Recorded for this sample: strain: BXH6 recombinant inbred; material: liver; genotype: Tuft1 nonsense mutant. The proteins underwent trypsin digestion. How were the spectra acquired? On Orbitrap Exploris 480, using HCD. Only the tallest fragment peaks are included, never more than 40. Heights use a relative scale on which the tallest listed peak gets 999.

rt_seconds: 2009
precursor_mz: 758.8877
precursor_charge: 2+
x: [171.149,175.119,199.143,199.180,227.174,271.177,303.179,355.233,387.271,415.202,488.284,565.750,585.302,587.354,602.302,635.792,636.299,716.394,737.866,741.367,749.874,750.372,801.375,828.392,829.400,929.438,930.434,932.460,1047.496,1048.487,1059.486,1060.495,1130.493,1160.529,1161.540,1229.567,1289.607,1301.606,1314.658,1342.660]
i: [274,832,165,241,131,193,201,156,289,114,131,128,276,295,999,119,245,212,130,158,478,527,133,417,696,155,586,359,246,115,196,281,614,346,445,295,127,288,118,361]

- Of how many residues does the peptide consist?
  The peptide is 13 residues long.

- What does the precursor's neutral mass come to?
  M = (m/z − 1.00728) × 2 = 1515.761 Da.

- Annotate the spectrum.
  175.119: y1 | 387.271: y3 | 587.354: y5 | 716.394: y6 | 932.460: y8 | 1047.496: y9 | 602.302: y10^2 | 199.143: b2 | 585.302: b5 | 801.375: b7 | 930.434: b8 | 1130.493: b10 | 565.750: b10^2 | 1229.567: b11 | 1342.660: b12 | 271.177: y2-NH3 | 1301.606: y11-NH3 | 171.149: a2 | 1314.658: a12 | 749.874: precursor-H2O^2 | 750.372: precursor-NH3^2

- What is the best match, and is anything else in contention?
  1. VVDRDSEEAEVIR | 0.99

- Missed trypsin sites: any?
  1 found, after R4.